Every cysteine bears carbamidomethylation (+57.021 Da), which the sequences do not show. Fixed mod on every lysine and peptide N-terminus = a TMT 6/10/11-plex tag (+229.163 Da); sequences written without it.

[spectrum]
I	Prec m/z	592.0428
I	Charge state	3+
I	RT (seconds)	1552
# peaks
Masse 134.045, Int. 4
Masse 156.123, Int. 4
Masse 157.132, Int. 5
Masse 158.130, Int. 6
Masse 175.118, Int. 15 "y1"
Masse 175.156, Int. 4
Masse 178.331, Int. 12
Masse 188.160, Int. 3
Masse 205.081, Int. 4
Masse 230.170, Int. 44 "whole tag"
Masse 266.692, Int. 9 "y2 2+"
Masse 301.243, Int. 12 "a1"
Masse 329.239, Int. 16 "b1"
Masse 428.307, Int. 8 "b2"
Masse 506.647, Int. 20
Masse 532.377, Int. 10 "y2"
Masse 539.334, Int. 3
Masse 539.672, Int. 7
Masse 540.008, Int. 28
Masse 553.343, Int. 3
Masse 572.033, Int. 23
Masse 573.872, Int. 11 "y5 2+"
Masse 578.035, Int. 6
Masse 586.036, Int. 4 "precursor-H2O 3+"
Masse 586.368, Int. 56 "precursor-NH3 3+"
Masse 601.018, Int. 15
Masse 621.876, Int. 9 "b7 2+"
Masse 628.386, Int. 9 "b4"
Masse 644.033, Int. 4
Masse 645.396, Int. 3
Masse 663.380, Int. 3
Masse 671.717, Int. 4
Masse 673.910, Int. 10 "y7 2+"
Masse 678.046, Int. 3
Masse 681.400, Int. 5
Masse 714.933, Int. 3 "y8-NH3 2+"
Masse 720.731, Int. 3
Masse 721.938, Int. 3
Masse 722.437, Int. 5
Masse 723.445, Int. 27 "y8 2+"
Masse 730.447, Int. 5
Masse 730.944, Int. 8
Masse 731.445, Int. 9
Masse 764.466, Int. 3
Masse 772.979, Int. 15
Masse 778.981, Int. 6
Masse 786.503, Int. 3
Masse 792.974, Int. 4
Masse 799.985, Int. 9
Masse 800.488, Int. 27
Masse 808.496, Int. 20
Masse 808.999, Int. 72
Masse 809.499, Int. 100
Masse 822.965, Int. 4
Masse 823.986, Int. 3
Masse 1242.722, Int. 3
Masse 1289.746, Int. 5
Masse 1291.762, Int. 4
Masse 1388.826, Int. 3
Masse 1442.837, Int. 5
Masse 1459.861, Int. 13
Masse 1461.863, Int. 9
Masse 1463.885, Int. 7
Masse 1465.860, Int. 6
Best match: VVAEKQEKR (confidence 0.99)
Elemental formula: C70[13C]12H143N18[15N]3O21
Explained intensity: 32%
Organism: Homo sapiens
Precursor neutral mass: 1773.107 Da
Residues whose order the peaks leave open: A3-E4, K5-E7

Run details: The biological material was derived from Homo sapiens. Conditions of this sample: material: cultured cells. For digestion, trypsin was used. Fragment spectra were generated by HCD and measured on Orbitrap Fusion Lumos.